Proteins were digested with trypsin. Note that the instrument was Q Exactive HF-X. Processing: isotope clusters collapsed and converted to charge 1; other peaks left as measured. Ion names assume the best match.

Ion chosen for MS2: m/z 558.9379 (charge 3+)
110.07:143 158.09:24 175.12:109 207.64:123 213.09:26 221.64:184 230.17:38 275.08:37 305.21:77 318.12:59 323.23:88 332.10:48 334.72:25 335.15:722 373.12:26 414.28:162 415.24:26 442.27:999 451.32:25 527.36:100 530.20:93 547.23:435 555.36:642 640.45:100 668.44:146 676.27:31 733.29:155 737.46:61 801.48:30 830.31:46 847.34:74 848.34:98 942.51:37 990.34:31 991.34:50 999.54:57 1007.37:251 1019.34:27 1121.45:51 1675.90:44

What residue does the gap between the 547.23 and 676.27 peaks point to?
The step is 129.04; glutamate (E) has residue mass 129.04 and matches it.

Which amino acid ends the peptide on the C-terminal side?
R = arginine.

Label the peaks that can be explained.
  442.27 b1
  335.15 y2
  555.36 b2
  547.23 y4
  1007.37 y8
  221.64 b1++
  414.28 a1
  733.29 y6
  668.44 b3
  110.07 imm(H)
  175.12 y1
  527.36 a2
  640.45 a3
  530.20 y4-NH3
  305.21 whole tag
  847.34 y7
  318.12 y2-NH3
  999.54 b6
  332.10 int C[+57.0215]NG
  830.31 y7-NH3
  275.08 int C[+57.0215]N
  942.51 b5
  676.27 y5
  990.34 y8-NH3
  213.09 int PD
  373.12 int PDC[+57.0215]
  334.72 b3++
  158.09 y1-NH3

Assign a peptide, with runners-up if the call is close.
[+304.2071]-HLLC[+57.0215]NGEPDC[+57.0215]R
Match probability: 0.99

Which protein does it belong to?
Complement component C8 alpha chain (C8A, A0A9F5INU9), residues 125 to 135.